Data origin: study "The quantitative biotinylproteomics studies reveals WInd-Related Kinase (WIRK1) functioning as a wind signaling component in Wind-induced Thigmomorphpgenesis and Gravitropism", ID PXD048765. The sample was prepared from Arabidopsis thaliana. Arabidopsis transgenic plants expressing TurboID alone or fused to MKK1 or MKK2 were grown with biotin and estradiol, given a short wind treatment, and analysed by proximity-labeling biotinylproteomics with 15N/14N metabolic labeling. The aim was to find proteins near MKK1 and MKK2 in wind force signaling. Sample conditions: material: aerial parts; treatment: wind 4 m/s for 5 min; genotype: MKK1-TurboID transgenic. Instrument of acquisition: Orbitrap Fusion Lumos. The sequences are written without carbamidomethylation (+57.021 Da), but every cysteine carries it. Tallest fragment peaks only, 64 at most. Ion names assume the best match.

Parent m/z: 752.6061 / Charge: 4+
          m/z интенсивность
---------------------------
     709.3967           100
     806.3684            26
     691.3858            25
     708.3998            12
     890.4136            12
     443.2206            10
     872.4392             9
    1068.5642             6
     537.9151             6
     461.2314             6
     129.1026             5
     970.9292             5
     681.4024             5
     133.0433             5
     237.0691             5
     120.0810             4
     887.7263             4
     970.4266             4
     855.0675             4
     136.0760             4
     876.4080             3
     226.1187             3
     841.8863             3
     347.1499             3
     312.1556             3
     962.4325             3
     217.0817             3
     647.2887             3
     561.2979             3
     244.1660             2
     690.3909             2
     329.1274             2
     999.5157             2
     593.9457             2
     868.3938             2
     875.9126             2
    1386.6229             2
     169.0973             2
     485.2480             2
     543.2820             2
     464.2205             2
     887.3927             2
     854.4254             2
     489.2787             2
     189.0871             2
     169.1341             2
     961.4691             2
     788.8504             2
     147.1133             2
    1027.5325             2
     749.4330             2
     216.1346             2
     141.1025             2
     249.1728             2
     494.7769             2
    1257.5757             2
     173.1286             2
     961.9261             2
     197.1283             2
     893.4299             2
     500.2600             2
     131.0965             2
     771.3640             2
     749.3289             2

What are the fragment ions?
120.0810 Imm-F | 133.0433 Imm-C(cam) | 136.0760 Imm-Y | 189.0871 a2 | 217.0817 b2 | 312.1556 b3-H2O | 329.1274 int CPA | 485.2480 b9^2+ | 489.2787 y4 | 537.9151 y13^3+ | 593.9457 y15^3+ | 647.2887 y16^3+ | 749.3289 y12-NH3^2+ | 749.4330 y6 | 806.3684 y13^2+ | 841.8863 y14^2+ | 854.4254 b8-H2O | 872.4392 b8 | 875.9126 b16^2+ | 876.4080 b16^2+ iso1 | 890.4136 y15^2+ | 893.4299 y23^3+ | 961.9261 y16-NH3^2+ | 962.4325 y16-NH3^2+ iso1 | 970.4266 y16^2+ | 970.9292 y16^2+ iso1 | 1027.5325 y8 | 1068.5642 b10 | 1257.5757 y10 | 1386.6229 y11

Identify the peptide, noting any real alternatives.
DTISKPTEPVCPAPQEDDYDFLKEGR
How sure: 99%
Other contenders: n/a

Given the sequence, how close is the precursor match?
The theoretical m/z is 752.6052, which gives an error of +1.2 ppm.

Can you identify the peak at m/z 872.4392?
The peak at m/z 872.4392 is assigned to b8, which represents the first 8 residues (DTISKPTE), charge 1+.

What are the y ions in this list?
y4, y6, y8, y10, y11, y13, y14, y15, y16 and y23.

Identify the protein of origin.
Calmodulin-binding transcription activator 2 (CAMTA2, Q6NPP4), residues 943 to 968.